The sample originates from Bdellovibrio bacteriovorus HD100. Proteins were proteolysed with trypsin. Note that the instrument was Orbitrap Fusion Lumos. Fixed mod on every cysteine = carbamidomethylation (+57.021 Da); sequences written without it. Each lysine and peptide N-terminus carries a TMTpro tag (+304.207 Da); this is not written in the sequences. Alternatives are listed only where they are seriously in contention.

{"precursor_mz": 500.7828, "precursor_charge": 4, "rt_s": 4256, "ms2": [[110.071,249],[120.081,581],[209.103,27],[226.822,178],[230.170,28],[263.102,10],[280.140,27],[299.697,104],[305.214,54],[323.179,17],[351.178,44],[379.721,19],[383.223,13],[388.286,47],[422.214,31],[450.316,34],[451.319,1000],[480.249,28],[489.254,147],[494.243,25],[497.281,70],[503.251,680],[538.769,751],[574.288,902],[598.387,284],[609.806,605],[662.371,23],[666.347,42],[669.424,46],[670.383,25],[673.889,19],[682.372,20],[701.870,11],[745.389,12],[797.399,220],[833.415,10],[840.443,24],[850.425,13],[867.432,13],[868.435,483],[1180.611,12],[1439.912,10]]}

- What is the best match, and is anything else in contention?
  TEFDAHAAALAFK
P(correct): 99%

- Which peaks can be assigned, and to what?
  imm H: 110.071
imm F: 120.081
internal-AH: 209.103
internal-FD: 263.102
internal-AHA: 280.140
y2^2: 299.697
intact tag: 305.214
internal-AHAA: 351.178
y1: 451.319
b6-H2O^2: 494.243
b6^2: 503.251
b7^2: 538.769
b8^2: 574.288
y2: 598.387
b9^2: 609.806
b10^2: 666.347
y3: 669.424
b3: 682.372
b11^2: 701.870
b4: 797.399
a5: 840.443
b5-H2O: 850.425
b5: 868.435

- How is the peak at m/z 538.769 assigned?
  Ion b7^2 is the peak at m/z 538.769: the first 7 residues (TEFDAHA), charge 2+.

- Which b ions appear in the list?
  b3, b4, b5, b6, b7, b8, b9, b10 and b11.

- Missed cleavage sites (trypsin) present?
  Missed sites: 0.

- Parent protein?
  Elongation factor G 1 (fusA1, Q6MJ13), residues 309 to 321.